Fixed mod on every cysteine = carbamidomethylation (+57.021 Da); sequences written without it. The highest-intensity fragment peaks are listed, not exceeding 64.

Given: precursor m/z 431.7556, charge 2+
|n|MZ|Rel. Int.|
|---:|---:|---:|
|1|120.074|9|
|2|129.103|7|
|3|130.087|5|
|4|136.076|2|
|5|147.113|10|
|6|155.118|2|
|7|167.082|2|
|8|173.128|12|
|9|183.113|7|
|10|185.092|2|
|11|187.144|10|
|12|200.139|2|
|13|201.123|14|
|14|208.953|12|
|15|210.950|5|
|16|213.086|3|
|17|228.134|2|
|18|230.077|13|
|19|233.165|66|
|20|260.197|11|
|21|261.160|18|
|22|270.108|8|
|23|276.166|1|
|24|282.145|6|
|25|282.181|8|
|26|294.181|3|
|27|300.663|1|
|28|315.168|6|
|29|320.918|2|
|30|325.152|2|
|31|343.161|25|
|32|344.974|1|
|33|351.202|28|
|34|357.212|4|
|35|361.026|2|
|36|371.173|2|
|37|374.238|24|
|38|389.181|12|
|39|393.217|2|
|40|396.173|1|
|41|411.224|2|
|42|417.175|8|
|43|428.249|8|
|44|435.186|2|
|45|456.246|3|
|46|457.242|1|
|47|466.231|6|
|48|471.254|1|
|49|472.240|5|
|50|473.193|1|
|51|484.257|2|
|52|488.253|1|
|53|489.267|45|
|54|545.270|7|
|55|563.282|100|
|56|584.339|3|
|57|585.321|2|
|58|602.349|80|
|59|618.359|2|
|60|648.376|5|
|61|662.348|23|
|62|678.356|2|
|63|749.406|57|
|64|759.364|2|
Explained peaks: {"y(1) +K": 147.113, "y(2) +I": 260.197, "y(5) +IN[+0.9840]N": 602.349, "y(6) +F": 749.406, "b(2) +IF": 261.160, "b(3) +I": 374.238, "b(4) +N[+0.9840]": 489.267, "y(1)-H2O": 129.103, "y(1)-NH3": 130.087, "y(3)-NH3": 357.212, "y(5)-NH3": 585.321, "b(4)-H2O": 471.254, "b(4)-NH3": 472.240, "a(2)": 233.165, "internal NI-CO": 200.139, "internal NI": 228.134, "internal N[+0.9840]N": 230.077, "internal IN[+0.9840]N": 343.161, "internal IN[+0.9840]NI": 456.246}
Best match: IFIN[+0.9840]NIK [fairly confident, 85%] or IFLDNIK [doubtful, 10%]
Elemental formula: C41H67N9O11 | Error: +0.7 ppm | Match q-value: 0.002 | Observed mass: 861.497 Da

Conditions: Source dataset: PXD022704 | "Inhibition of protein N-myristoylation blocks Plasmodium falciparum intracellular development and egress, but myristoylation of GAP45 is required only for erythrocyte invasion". Sample origin: Plasmodium falciparum 3D7. The study tests how inhibiting N-myristoyltransferase with IMP-1002 during schizogony affects protein myristoylation in synchronized blood-stage Plasmodium falciparum. Parasites were metabolically labelled with the myristic acid analogue YnMyr for 11 hours (34 to 45 hours post-invasion) in the presence of IMP-1002 or DMSO. Labelled proteins were click-tagged, enriched on neutravidin and quantified label-free, with 3 biological replicates each injected 3 times. The sample: strain: 3D7; material: schizont-stage parasites (saponin-lysed infected erythrocytes); treatment: vehicle (DMSO); time: 11 hours labelling, 34 to 45 hours post-invasion; medium: RPMI 1640 with Albumax II; extract: YnMyr-labelled proteins, neutravidin enriched. The protein sample was treated with trypsin for digestion. The instrument was Q Exactive.